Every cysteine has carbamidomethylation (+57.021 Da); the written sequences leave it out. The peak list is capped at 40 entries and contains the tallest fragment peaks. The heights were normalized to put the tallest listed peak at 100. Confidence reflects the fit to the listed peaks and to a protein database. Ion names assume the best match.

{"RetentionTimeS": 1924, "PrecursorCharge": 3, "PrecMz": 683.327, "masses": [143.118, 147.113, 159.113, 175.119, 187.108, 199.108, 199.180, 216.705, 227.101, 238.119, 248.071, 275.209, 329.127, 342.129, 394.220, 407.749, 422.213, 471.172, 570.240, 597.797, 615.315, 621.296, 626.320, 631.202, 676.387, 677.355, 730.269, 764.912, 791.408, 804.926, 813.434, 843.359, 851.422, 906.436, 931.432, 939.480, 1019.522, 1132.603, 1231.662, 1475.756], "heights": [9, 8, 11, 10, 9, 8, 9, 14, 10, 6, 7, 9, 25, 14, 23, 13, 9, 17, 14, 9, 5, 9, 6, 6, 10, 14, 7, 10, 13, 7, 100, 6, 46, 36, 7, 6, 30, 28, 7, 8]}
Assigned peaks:
mz,ion
147.113,y1 +K
275.209,y2 +K
676.387,y5 +QCI
791.408,y6 +D
906.436,y7 +D
1019.522,y8 +I
1132.603,y9 +L
1231.662,y10 +V
1475.756,y12 +DE
851.422,y14^2 +PE
931.432,y15^2 +C
621.296,y15^3
187.108,b2 +VS
329.127,b3-H2O
159.113,a2
199.108,int PE-CO
227.101,int PE
248.071,int SC
342.129,int PED
471.172,int PEDE
570.240,int PEDEV
ID: VSCPEDEVLIDDQCIKK 99%
Cleavages seen: 11 of 16
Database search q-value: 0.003
Neutral mass: 2046.959 Da
Specificity: one end was not made by the enzyme
Order taken from the database: V1-S2, P4-E5, D6-E7, Q13-I15

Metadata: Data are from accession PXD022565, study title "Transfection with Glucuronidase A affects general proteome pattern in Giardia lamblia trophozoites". The sample was obtained from Giardia duodenalis assemblage B. Sample conditions: strain: WBC6; material: trophozoites; genotype: wild type (untransfected); medium: modified TYI-S-33. Cleavage enzyme: trypsin. For these measurements the instrument was Q Exactive HF and fragmentation was done by HCD.